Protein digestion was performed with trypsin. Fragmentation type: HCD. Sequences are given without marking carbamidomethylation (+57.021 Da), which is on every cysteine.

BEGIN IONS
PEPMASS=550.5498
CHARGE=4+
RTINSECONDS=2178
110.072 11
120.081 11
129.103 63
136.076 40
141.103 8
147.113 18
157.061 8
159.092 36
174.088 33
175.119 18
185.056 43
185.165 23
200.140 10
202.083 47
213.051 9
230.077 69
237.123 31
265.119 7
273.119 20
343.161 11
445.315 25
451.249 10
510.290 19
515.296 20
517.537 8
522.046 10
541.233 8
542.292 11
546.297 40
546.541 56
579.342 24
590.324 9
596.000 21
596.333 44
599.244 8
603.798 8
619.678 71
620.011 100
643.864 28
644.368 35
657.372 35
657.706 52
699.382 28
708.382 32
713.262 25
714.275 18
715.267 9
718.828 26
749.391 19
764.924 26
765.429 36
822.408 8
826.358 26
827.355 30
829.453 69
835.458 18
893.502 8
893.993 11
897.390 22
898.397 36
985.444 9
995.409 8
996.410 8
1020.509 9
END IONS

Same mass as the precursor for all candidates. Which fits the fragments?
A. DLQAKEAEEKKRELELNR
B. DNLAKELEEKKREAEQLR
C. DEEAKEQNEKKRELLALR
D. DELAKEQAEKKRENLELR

B; DNLAKELEEKKREAEQLR.

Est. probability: 99%
What each peak is: 175.119 = y1 +R, 451.249 = y7 2+, 515.296 = y8 2+ +K, 579.342 = y9 2+ +K, 643.864 = y10 2+ +E, 708.382 = y11 2+ +E, 764.924 = y12 2+ +L, 510.290 = y12 3+, 829.453 = y13 2+ +E, 893.502 = y14 2+ +K, 596.000 = y14 3+, 619.678 = y15 3+ +A, 657.372 = y16 3+ +L, 230.077 = b2 +DN, 343.161 = b3 +L, 542.292 = b5 +AK, 699.382 = y11-H2O 2+, 213.051 = b2-NH3, 202.083 = a2, 546.297 = prec-NH3 4+, 596.333 = y14 3+ iso1, 620.011 = y15 3+ iso1, 644.368 = y10 2+ iso1, 657.706 = y16 3+ iso1, 765.429 = y12 2+ iso1